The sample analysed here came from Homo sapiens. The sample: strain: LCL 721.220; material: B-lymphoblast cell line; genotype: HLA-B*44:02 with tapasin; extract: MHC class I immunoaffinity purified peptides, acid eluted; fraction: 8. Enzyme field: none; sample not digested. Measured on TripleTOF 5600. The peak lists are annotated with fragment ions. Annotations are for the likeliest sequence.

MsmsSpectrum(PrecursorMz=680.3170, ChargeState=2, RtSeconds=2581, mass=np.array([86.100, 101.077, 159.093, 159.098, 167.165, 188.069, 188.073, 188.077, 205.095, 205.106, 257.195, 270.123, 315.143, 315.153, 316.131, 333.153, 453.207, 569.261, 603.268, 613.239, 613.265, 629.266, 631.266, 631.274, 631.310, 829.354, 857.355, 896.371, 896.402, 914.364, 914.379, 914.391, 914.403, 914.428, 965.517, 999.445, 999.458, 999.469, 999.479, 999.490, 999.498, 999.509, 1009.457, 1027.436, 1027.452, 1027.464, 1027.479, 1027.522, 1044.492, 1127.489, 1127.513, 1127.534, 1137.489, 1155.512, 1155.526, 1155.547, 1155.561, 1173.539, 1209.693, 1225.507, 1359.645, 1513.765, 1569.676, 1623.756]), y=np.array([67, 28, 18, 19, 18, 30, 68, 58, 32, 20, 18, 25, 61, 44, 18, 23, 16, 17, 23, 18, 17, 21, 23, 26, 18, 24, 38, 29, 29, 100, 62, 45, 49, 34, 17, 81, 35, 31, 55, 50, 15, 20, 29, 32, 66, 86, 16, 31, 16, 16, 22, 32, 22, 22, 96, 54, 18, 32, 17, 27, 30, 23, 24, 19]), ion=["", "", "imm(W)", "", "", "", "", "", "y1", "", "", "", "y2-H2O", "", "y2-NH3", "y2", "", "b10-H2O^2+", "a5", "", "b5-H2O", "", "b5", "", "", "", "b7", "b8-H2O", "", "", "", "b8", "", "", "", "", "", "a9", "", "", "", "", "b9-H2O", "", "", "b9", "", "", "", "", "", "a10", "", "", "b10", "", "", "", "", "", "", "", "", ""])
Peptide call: EERDTPEGLQW (99%)
Modifications: none; Chemical formula: C58H86N16O22; Calculated mass: 1358.6103 Da; Precursor mass error: +6.8 ppm; Share of listed intensity explained: 28%; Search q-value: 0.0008; Protein: Bromodomain adjacent to zinc finger domain protein 2A (BAZ2A, Q9UIF9); Position in protein: 623-633; Protein's organism: Homo sapiens; Observed mass: 1358.619 Da